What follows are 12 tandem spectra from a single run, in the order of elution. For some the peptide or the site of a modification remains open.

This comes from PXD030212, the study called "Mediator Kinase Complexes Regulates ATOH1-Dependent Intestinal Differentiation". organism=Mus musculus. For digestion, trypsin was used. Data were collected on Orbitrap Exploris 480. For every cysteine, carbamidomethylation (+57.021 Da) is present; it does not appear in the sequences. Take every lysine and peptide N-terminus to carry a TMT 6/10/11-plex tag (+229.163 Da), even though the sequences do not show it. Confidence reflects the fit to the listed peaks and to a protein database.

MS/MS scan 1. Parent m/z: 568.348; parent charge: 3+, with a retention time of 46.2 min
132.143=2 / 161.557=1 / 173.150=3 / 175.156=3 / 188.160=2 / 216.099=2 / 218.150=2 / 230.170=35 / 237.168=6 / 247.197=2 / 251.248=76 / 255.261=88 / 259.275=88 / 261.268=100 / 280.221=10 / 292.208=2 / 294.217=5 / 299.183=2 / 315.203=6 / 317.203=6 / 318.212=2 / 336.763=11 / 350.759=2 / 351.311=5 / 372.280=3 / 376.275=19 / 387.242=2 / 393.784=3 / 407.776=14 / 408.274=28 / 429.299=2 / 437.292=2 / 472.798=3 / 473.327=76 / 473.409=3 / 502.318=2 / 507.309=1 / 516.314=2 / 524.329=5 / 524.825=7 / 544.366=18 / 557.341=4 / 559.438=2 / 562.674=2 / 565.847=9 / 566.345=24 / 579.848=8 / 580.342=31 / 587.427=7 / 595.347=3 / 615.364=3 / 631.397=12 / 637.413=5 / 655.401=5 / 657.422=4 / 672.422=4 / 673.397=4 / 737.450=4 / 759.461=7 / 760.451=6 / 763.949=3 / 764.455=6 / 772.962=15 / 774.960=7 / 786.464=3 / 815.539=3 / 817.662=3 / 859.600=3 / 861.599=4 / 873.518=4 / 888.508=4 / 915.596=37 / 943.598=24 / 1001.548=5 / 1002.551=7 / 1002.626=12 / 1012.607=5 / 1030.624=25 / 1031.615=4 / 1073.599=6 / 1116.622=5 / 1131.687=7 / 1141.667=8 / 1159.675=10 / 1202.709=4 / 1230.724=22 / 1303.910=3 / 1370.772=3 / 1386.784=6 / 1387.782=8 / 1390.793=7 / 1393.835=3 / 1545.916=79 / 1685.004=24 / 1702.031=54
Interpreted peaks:
230.170: whole tag
237.168: y2^2+
294.217: b1^2+
350.759: b2^2+
376.275: y1
408.274: b3^2+
472.798: b4^2+
473.327: y2
507.309: b5-H2O^2+
516.314: b5^2+
544.366: y3
559.438: a1
562.674: prec-NH3^3+
580.342: b6^2+
587.427: b1
655.401: y4-NH3
672.422: y4
759.461: y5
815.539: b3
888.508: y6
1031.615: b5
1116.622: y8
1141.667: b6-H2O
1159.675: b6
1202.709: a7
1230.724: b7
Best match: KLN(+0.98)ESQAPK - 98%

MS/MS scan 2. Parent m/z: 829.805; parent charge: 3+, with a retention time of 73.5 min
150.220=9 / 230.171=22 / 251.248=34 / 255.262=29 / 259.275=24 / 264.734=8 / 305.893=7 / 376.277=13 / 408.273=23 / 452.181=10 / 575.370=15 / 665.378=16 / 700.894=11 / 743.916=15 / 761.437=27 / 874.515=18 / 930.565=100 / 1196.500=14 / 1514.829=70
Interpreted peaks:
230.171: whole tag
376.277: y1
408.273: b3^2+
575.370: y3
665.378: b8^2+
700.894: b9^2+
761.437: y5
874.515: y6
930.565: b4
1514.829: b10
Best match: LKDDPSQSANVLGEAQK - 99%

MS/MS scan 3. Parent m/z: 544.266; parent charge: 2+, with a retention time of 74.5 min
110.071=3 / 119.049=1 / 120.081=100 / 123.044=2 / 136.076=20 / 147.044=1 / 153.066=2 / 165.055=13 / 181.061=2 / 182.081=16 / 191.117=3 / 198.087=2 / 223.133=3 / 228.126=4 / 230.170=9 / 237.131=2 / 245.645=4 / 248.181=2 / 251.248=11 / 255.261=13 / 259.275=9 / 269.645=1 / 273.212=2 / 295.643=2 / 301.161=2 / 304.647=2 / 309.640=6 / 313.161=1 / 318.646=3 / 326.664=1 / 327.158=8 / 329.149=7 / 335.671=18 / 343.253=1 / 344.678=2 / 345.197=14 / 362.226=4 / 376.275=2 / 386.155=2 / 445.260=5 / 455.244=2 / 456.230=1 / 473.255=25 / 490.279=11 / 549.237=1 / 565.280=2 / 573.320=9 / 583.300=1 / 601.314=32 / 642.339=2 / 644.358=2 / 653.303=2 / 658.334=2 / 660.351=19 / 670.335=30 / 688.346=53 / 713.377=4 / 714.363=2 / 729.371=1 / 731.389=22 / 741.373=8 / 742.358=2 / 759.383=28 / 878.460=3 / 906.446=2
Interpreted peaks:
120.081: immonium F
136.076: immonium Y
182.081: y1
230.170: whole tag
329.149: y2
345.197: b1
445.260: a2
455.244: b2-H2O
456.230: b2-NH3
473.255: b2
573.320: a3
583.300: b3-H2O
601.314: b3
660.351: a4
670.335: b4-H2O
688.346: b4
731.389: a5
741.373: b5-H2O
742.358: b5-NH3
759.383: b5
878.460: a6
906.446: b6
Best match: DQQSAFY - 99%

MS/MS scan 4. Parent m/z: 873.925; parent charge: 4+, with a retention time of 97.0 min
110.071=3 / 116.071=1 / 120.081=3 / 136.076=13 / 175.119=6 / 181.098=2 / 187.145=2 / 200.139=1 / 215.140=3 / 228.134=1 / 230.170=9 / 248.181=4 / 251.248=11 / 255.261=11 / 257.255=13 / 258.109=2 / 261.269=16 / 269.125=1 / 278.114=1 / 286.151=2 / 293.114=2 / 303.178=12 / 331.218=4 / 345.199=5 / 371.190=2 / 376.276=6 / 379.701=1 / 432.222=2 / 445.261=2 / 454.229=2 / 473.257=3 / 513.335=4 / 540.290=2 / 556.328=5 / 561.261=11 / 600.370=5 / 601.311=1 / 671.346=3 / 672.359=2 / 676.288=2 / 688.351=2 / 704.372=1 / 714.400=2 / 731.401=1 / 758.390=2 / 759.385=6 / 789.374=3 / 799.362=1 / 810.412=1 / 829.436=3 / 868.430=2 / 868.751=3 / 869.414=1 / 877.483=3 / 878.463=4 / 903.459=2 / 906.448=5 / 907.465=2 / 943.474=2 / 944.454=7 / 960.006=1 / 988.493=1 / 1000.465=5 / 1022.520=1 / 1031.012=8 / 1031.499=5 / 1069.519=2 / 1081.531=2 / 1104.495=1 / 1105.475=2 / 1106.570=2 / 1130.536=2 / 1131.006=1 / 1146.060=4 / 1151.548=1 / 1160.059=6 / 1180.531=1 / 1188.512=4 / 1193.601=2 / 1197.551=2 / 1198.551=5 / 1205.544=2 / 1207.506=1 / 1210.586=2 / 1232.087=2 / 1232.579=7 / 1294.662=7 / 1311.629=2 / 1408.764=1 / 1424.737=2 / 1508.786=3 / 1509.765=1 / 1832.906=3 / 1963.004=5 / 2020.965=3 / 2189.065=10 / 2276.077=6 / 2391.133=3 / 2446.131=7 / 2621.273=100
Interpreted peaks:
110.071: immonium H
136.076: immonium Y
230.170: whole tag
331.218: b1
376.276: y1
432.222: y9^3+
513.335: y2
556.328: b3
600.370: y3
671.346: b4
704.372: y10^2+
714.400: y4
758.390: b5
829.436: b6
869.414: prec-H2O^4+
877.483: y5
944.454: b7
988.493: y6-NH3
1104.495: b8
1106.570: y7
1188.512: b9-NH3
1193.601: y8
1205.544: b9
1294.662: y9
1508.786: y11
Best match: TPQN(+0.98)SADCTYN(+0.98)LSSTLTLTSTQYNSHK - 90%

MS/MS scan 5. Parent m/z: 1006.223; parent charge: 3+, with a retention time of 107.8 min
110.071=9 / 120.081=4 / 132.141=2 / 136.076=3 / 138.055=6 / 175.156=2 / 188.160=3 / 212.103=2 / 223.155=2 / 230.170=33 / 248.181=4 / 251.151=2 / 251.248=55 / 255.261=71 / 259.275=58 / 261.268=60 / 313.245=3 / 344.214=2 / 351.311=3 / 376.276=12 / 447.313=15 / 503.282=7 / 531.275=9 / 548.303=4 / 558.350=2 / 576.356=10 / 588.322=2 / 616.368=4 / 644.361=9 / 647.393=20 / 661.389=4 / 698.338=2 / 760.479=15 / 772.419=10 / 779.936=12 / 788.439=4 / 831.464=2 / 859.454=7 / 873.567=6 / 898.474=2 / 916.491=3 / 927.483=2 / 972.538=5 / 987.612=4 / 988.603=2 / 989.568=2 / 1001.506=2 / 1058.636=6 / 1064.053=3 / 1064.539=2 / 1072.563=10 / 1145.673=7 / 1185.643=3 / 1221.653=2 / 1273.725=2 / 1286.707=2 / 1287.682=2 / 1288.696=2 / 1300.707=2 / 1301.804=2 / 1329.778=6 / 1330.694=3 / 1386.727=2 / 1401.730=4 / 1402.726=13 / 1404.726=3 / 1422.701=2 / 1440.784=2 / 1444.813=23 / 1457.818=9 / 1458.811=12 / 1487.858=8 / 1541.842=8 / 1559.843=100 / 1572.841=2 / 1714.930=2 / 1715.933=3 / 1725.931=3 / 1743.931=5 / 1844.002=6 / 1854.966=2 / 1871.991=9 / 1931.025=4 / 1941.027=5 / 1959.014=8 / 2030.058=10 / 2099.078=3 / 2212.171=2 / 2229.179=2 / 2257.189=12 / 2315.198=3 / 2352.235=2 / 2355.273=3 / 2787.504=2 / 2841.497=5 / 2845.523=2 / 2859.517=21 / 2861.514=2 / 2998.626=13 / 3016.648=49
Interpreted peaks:
120.081: immonium F
230.170: whole tag
344.214: b1
376.276: y1
447.313: y2
531.275: b3-NH3
548.303: b3
558.350: y3-H2O
576.356: y3
588.322: int. KDD
644.361: b4-NH3
647.393: y4
661.389: b4
760.479: y5
772.419: b5
859.454: b6
873.567: y6
927.483: b13-H2O^2+
972.538: b7
987.612: y7
1058.636: y8
1064.053: b16-NH3^2+
1072.563: b16^2+
1145.673: y9
1185.643: b18^2+
1273.725: y10
1301.804: a8
1329.778: b8
1440.784: y12-NH3
1444.813: b9
1457.818: y12
1458.811: y12 iso1
1541.842: b10-H2O
1559.843: b10
1572.841: y13
1715.933: a12
1725.931: b12-H2O
1743.931: b12
1844.002: a13
1854.966: b13-NH3
1871.991: b13
1931.025: a14
1941.027: b14-H2O
1959.014: b14
2030.058: b15
2229.179: a17
2257.189: b17
2352.235: b18-H2O
3016.648: prec
Best match: NGFIQ(-17.03)SLKDDPSQSANLLAEAK - 75%

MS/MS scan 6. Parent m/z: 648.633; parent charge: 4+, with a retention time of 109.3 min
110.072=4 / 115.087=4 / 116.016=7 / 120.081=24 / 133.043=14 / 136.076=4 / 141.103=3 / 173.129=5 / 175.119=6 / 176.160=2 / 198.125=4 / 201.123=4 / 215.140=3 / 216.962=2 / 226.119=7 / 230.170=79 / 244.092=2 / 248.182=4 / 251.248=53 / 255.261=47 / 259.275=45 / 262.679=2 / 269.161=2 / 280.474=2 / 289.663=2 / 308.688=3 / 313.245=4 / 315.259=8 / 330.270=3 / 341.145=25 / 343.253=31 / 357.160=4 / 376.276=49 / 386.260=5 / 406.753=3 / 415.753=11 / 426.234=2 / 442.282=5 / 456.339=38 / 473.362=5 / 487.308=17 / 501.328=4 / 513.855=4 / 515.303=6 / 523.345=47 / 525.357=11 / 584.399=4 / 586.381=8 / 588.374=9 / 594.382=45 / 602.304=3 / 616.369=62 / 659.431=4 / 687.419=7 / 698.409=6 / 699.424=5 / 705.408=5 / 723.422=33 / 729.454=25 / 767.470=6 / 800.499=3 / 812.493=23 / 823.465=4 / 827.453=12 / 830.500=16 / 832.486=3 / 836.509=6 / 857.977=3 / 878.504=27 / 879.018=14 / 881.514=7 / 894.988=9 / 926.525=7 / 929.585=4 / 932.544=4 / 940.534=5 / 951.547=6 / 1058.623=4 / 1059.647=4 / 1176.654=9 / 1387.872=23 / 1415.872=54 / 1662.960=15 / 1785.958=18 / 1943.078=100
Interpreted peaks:
120.081: immonium F
133.043: immonium C(cam)
173.129: int. TV-CO
198.125: int. PQ-CO
201.123: int. TV
215.140: int. IT
226.119: int. PQ
230.170: whole tag
244.092: int. QD
315.259: a1
341.145: int. PQD
343.253: b1
376.276: y1
456.339: b2
487.308: int. EK
523.345: y2
586.381: int. VEK
588.374: a3
594.382: y3
616.369: b3
698.409: int. KPQD
699.424: b8-H2O^2+
705.408: y4-H2O
723.422: y4
729.454: b4
812.493: b5-H2O
823.465: y10-NH3^2+
830.500: b5
836.509: y5
878.504: b11^2+
881.514: y11^2+
926.525: b12-NH3^2+
951.547: y6
1058.623: b7
1176.654: y8
1387.872: a8
1415.872: b8
1662.960: y10
Best match: IICITVEKPQDIEAFK - 99%

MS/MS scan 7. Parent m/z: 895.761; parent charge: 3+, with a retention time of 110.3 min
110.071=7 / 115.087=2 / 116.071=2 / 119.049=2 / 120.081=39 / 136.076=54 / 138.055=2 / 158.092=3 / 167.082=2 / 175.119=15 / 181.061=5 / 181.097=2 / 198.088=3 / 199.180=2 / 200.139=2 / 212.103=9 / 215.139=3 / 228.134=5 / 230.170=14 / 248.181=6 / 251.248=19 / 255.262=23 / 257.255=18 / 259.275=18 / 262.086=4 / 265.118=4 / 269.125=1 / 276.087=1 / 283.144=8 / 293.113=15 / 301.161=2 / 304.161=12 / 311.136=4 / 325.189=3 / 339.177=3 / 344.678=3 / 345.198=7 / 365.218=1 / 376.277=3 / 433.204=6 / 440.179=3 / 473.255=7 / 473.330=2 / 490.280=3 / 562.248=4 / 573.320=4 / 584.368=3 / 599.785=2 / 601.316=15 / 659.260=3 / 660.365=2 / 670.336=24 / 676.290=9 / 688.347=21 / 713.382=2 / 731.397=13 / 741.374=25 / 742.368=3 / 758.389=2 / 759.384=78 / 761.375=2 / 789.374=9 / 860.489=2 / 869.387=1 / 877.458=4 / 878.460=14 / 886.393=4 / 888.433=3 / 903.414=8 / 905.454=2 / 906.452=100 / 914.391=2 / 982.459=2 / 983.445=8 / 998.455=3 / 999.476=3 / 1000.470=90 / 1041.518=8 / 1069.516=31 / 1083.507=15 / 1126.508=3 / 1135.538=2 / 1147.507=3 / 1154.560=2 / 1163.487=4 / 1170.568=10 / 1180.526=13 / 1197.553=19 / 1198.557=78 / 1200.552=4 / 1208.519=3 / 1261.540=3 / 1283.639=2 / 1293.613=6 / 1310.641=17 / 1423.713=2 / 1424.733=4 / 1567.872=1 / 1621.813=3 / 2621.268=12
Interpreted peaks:
120.081: immonium F
136.076: immonium Y
158.092: y1-NH3
175.119: y1
200.139: int. LN-CO
212.103: int. PN
228.134: int. LN
230.170: whole tag
262.086: int. NM(+15.99)
265.118: int. YE-CO
293.113: int. YE
304.161: y2
325.189: int. PNL
345.198: b1
433.204: y3
440.179: int. FYE
473.255: b2
562.248: y4
573.320: a3
601.316: b3
659.260: y5-NH3
670.336: b4-H2O
676.290: y5
688.347: b4
741.374: b5-H2O
759.384: b5
789.374: y6
878.460: a6
886.393: y7-NH3
888.433: b6-H2O
903.414: y7
906.452: b6
982.459: y8-H2O
983.445: y8-NH3
999.476: y16^2+
1000.470: y8
1041.518: a7
1069.516: b7
1083.507: y9-CH4SO
1147.507: y9
1170.568: a8
1197.553: y10-CH4SO
1198.557: b8
1261.540: y10
1310.641: y11-CH4SO
1423.713: y12-CH4SO
1424.733: b10
1621.813: b12-CH4SO
Best match: DQQSAFYEILNM(+15.99)PNLNEEQ(+0.98)R - 99%

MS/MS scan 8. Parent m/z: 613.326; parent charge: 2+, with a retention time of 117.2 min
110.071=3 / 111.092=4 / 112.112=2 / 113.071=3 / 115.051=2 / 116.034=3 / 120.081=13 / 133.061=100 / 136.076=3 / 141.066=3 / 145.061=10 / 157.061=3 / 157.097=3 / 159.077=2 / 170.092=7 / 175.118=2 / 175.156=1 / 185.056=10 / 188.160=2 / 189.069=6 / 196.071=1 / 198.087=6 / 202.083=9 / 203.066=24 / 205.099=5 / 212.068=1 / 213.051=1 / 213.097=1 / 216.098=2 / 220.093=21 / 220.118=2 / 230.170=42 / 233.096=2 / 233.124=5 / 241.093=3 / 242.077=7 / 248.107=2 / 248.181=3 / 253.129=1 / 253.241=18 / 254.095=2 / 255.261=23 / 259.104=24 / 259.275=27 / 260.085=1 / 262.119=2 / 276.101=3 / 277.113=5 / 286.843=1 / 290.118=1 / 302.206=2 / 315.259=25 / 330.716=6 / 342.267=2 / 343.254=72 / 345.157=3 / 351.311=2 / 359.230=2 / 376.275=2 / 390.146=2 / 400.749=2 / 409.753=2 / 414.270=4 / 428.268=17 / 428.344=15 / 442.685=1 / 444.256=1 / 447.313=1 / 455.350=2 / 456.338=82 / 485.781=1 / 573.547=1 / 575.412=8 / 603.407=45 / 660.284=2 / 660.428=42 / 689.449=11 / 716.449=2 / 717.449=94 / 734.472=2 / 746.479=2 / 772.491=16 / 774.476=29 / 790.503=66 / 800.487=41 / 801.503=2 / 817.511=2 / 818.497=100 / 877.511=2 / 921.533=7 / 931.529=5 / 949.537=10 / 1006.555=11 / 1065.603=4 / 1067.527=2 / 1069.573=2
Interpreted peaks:
115.051: y1-H2O
116.034: y1-NH3
120.081: immonium F
133.061: y1
141.066: int. GT-H2O
145.061: int. GS
159.077: int. GT
189.069: int. MG
198.087: int. GGT-H2O
202.083: y2-H2O
203.066: y2-NH3
205.099: int. TM-CO
216.098: int. GGT
220.093: y2
230.170: whole tag
233.096: int. TM
259.104: y3-H2O
260.085: y3-NH3
262.119: int. FGG
276.101: int. MGS
277.113: y3
290.118: int. GTM
315.259: a1
343.254: b1
390.146: y4-H2O
428.344: a2
456.338: b2
575.412: a3
603.407: b3
660.428: b4
717.449: b5
790.503: a6
800.487: b6-H2O
818.497: b6
931.529: b7-H2O
949.537: b7
1006.555: b8
Best match: LIFGGTMGSN - 99%

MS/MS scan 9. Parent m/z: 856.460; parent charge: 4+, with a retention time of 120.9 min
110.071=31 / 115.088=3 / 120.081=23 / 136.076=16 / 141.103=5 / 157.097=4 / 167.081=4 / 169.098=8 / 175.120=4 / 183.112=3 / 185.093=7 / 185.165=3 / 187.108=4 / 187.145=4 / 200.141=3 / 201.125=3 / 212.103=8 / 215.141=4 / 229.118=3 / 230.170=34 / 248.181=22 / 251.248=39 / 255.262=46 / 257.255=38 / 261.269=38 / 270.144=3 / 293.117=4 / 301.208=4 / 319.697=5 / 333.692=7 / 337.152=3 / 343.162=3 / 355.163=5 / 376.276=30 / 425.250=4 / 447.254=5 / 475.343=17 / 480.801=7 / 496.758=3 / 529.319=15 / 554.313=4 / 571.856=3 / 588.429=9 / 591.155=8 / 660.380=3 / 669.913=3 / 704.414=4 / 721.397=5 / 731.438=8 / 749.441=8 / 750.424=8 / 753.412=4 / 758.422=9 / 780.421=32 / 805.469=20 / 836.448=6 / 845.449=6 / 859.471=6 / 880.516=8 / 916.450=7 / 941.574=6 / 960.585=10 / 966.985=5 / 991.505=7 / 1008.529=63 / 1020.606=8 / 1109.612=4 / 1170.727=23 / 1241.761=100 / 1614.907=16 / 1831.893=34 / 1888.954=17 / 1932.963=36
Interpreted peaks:
110.071: immonium H
136.076: immonium Y
230.170: whole tag
301.208: b1
376.276: y1
475.343: y2
529.319: b3
1170.727: b6
1241.761: b7
Best match: ALDKRQAHLCVLASNCDEPM(+15.99)YVK via the M+1 peak - 30%

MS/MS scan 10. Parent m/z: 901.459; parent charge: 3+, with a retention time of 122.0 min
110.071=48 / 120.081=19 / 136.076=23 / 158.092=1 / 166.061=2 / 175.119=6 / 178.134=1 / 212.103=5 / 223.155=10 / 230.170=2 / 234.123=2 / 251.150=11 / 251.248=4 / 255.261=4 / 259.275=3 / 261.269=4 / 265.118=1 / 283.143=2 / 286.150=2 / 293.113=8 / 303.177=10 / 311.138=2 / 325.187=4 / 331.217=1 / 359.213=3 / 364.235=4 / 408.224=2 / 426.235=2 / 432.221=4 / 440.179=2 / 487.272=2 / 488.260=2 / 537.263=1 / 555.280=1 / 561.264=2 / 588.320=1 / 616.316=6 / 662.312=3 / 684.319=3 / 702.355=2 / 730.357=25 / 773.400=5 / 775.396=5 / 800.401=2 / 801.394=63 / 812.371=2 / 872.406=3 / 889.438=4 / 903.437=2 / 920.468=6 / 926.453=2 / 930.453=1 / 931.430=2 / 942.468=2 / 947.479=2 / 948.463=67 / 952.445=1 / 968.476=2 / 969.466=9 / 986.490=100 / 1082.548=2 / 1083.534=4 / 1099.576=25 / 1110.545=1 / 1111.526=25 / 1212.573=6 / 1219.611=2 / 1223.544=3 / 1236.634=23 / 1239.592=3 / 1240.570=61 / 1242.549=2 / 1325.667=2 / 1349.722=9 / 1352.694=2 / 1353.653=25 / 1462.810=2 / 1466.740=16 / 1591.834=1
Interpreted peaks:
110.071: immonium H
120.081: immonium F
136.076: immonium Y
158.092: y1-NH3
175.119: y1
212.103: int. PN
223.155: int. LH-CO
230.170: whole tag
251.150: int. LH
265.118: int. YE-CO
283.143: int. FY-CO
286.150: y2-NH3
293.113: int. YE
303.177: y2
311.138: int. FY
325.187: int. LPN
331.217: a1
359.213: b1
364.235: int. ILH
426.235: int. PNLT
432.221: y3
440.179: int. FYE
487.272: b2
555.280: int. PNLTE
561.264: y4
588.320: a3
616.316: b3
662.312: y5
684.319: int. PNLTEE
730.357: b4
773.400: a5
775.396: y6
801.394: b5
872.406: y7-NH3
889.438: y7
920.468: a6
930.453: b6-H2O
931.430: b6-NH3
948.463: b6
968.476: y8-H2O
969.466: y8-NH3
986.490: y8
1082.548: y9-NH3
1083.534: a7
1099.576: y9
1111.526: b7
1212.573: a8
1219.611: y10-NH3
1223.544: b8-NH3
1236.634: y10
1240.570: b8
1325.667: a9
1349.722: y11
1353.653: b9
1462.810: y12
1466.740: b10
1591.834: y13
Best match: EQQ(+0.98)NAFYEILHLPNLTEEQR - 70%; or EQ(+0.98)QNAFYEILHLPNLTEEQR - 25%

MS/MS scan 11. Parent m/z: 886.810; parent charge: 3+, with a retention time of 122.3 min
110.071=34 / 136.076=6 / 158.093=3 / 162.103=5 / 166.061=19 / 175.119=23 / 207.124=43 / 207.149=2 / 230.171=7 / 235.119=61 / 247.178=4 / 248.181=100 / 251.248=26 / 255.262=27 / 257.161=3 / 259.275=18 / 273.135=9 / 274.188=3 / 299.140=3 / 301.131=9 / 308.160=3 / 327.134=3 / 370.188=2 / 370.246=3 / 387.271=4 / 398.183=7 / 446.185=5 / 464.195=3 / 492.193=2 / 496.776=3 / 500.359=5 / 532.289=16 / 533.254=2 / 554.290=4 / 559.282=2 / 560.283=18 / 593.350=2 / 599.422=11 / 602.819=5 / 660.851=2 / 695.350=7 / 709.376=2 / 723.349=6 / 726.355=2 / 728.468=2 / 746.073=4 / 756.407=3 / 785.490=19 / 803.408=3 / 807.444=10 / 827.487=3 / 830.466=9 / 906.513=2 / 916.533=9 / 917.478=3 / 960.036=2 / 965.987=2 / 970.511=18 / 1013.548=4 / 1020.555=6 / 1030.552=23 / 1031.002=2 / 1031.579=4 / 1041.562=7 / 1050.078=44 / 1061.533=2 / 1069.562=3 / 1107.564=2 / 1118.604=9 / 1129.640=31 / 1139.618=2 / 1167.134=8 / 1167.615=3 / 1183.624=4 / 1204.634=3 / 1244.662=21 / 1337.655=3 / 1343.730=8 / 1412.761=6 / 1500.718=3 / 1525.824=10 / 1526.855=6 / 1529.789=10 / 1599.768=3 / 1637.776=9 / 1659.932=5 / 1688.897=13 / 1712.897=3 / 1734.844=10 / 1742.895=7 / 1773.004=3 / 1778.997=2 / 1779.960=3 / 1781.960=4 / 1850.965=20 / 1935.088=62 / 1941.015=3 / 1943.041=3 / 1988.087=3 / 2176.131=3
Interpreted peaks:
110.071: immonium H
136.076: immonium Y
158.093: y1-NH3
175.119: y1
230.171: whole tag
257.161: y2-NH3
274.188: y2
370.246: y3-NH3
387.271: y3
398.183: int. PHY
464.195: int. HYY
500.359: y4
599.422: y5
728.468: y6
785.490: y7
916.533: y8
965.987: b15^2+
1013.548: y9-NH3
1129.640: y10
1244.662: y11
1343.730: y12
1412.761: y13-H2O
1525.824: y14-H2O
1529.789: b11
1688.897: y15-H2O
1742.895: b13
Best match: Q(-17.03)TIPHYYLSVDVNMGEVLLVR - 65%

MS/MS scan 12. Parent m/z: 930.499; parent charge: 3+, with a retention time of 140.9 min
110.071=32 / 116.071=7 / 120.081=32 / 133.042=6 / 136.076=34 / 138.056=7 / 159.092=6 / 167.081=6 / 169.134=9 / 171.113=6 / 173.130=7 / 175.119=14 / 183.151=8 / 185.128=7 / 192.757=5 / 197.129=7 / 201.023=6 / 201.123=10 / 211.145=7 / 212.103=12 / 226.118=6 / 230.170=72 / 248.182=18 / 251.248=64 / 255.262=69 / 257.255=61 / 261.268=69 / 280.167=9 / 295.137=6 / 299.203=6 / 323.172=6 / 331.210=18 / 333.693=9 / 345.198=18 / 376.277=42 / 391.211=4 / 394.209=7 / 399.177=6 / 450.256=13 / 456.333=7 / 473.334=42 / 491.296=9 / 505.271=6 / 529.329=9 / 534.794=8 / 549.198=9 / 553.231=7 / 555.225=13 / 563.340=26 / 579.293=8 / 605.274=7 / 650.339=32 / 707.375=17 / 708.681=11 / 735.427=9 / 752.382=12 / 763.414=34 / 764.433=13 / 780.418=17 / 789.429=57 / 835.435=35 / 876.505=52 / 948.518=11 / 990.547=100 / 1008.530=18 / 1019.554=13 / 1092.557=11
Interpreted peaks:
120.081: immonium F
133.042: immonium C(cam)
230.170: whole tag
345.198: b1
376.277: y1
491.296: y2
555.225: int. PPQ(+0.98)AC
579.293: b3
650.339: b4
707.375: y4
735.427: a5
763.414: b5
835.435: y6
876.505: b6
948.518: y7
990.547: b7
1019.554: y8
Best match: N(+0.98)FSAIINPPQ(+0.98)ACILAIGASEDK - 65%; or N(+0.98)FSAIINPPQACILAIGASEDK via the M+1 peak - 35%